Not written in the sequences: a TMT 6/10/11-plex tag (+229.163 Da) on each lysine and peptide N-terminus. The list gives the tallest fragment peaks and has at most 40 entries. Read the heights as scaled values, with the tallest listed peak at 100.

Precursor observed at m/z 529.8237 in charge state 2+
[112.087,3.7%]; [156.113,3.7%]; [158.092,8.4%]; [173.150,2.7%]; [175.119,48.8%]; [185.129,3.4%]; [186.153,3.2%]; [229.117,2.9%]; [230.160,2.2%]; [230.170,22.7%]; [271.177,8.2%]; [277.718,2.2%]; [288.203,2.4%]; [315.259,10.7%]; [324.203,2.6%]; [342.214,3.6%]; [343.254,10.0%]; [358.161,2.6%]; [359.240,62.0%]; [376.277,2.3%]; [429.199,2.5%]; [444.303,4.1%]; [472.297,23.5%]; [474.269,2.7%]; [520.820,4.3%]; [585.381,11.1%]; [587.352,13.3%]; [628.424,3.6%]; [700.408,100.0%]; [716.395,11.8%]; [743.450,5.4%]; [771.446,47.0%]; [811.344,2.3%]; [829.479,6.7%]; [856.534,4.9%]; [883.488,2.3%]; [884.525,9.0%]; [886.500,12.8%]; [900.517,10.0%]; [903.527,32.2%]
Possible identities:
#1 LELDALR [99%]
Mods: only the fixed ones | Formula: C44[13C]4H84N11[15N]O14 | Calculated mass: 1057.6334 Da | Intensity explained: 83% | Bonds covered: 6 of 6 | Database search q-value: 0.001 | Order taken from the database: none
Ions assigned:
m/z 112.087: Imm-R-NH3
m/z 158.092: y1-NH3
m/z 175.119: y1
m/z 185.129: internal AL
m/z 229.117: internal LD
m/z 230.170: whole tag
m/z 271.177: y2-NH3
m/z 288.203: y2
m/z 315.259: a1
m/z 342.214: y3-NH3
m/z 343.254: b1
m/z 358.161: internal ELD
m/z 359.240: y3
m/z 429.199: internal ELDA
m/z 444.303: a2
m/z 472.297: b2
m/z 474.269: y4
m/z 520.820: p-H2O++
m/z 585.381: b3
m/z 587.352: y5
m/z 700.408: b4
m/z 716.395: y6
m/z 743.450: a5
m/z 771.446: b5
m/z 856.534: a6
m/z 884.525: b6

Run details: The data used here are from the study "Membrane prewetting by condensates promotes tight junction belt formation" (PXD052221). In terms of species, the sample is from Canis lupus familiaris. Sample conditions: strain: MDCK-II. Proteolysis: trypsin. The data come from Orbitrap Fusion Lumos.